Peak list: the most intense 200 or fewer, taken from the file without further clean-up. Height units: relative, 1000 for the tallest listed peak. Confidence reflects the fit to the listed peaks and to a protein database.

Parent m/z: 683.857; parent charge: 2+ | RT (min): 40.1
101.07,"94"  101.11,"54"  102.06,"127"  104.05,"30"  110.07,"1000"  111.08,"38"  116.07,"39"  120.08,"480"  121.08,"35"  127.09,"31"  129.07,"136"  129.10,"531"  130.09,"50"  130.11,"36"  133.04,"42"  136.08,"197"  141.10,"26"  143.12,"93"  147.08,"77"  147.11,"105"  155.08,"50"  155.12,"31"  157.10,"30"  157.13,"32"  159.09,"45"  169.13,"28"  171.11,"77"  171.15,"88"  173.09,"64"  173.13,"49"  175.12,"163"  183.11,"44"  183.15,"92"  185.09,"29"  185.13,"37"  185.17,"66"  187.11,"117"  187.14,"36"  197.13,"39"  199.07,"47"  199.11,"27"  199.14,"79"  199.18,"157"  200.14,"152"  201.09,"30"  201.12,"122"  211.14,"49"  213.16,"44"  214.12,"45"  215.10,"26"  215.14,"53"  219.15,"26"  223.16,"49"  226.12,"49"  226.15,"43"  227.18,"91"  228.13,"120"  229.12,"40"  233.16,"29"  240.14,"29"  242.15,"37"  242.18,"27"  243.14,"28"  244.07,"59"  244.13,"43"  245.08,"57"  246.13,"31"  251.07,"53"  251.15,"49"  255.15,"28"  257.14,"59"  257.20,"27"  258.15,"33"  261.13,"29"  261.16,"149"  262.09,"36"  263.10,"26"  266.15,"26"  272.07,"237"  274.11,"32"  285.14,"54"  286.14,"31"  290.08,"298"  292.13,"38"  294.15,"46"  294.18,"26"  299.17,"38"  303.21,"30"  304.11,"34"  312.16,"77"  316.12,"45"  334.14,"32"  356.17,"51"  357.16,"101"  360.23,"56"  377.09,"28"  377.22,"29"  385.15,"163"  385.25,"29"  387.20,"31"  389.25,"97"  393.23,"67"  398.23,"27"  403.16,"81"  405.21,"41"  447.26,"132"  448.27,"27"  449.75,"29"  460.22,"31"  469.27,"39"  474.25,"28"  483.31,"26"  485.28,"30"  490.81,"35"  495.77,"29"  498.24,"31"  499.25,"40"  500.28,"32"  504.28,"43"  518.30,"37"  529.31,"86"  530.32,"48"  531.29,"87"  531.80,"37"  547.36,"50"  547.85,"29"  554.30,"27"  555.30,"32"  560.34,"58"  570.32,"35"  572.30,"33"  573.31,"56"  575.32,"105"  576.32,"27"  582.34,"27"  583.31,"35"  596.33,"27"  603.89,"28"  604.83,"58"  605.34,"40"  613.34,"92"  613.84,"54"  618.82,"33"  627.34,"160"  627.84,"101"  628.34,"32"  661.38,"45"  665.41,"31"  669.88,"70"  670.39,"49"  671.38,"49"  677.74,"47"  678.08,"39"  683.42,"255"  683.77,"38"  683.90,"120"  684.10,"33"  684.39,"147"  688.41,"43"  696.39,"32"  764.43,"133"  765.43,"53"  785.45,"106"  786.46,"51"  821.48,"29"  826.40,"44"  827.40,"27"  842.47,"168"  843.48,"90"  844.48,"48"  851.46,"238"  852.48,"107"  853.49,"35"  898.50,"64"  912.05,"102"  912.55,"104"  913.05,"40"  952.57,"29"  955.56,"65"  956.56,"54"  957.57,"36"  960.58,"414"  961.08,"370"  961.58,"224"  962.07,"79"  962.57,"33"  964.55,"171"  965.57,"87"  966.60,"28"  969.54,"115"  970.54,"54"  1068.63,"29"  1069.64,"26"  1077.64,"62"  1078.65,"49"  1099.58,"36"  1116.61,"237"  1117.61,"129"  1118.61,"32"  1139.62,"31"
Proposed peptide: EC(+57.02)ILSGFLSVNK
Estimated confidence: 99%
Molecular formula: C60H99N15O19S; Calculated mass: 1365.6962 Da; Backbone bonds with an ion: 9 of 11; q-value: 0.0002; Neutral mass: 1365.699 Da; Residues the ladder does not order: E1-C2, G6-F7
Matched peaks: 101.11 Imm-K, 102.06 a1, 120.08 Imm-F, 121.08 Imm-F 13C, 129.10 y1-H2O, 130.09 y1-NH3, 130.11 y1-H2O 13C, 133.04 Imm-C(cam), 147.11 y1, 240.14 int LSG-H2O, 244.13 y2-NH3, 258.15 int LSG, 261.16 y2, 262.09 a2, 272.07 b2-H2O, 290.08 b2, 292.13 int SGF, 360.23 y3, 385.15 b3-H2O, 403.16 b3, 405.21 int LSGF, 447.26 y4, 498.24 b4-H2O, 560.34 y5, 764.43 y7, 765.43 y7 13C, 851.46 y8, 964.55 y9, 1077.64 y10

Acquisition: The sample analysed here came from Pocillopora acuta. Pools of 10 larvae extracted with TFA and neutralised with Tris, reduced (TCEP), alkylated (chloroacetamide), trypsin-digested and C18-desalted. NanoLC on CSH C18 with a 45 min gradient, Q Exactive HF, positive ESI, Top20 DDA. The sample: material: whole larvae (pool of 10); time: stage 4 settler. Enzyme used for proteolysis: trypsin. Acquired on Q Exactive HF with HCD.